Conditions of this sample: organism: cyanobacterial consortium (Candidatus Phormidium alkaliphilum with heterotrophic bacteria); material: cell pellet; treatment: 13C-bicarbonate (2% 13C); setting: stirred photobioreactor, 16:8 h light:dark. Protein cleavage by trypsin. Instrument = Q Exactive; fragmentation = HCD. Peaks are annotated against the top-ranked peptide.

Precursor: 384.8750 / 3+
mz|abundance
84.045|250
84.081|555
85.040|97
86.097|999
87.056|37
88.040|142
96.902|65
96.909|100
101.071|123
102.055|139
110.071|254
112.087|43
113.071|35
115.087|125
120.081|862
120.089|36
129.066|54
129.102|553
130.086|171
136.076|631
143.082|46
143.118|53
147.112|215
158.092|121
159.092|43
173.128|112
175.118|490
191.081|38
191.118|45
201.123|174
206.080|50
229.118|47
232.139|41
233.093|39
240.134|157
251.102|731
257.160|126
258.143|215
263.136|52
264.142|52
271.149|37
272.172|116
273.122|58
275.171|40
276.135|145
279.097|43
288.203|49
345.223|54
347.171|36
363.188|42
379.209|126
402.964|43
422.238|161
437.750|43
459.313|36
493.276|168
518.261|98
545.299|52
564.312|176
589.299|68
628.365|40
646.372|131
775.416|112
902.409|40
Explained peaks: 147.11 -> y1 +K, 275.17 -> y2 +Q, 422.24 -> y3 +F, 493.28 -> y4 +A, 564.31 -> y5 +A, 276.14 -> b2 +M[+15.9949]K, 518.26 -> b4 +EL, 589.30 -> b5 +A, 129.10 -> y1-18, 130.09 -> y1-17, 257.16 -> y2-18, 258.14 -> y2-17, 347.17 -> internal AFQ, 84.05 -> imm(E-18), 84.08 -> imm(K-17), 86.10 -> imm(L/I), 101.07 -> imm(Q), 102.06 -> imm(E), 120.08 -> imm(F)
Putative IDs:
  M[+15.9949]KELAAAFQK (very high, 99%)
Molecular formula: C51H85N13O15S
Precursor error: +2.0 ppm
Bond coverage: 7 of 9
Neutral mass: 1151.603 Da
Order not shown by the fragments: M1-K2, E3-L4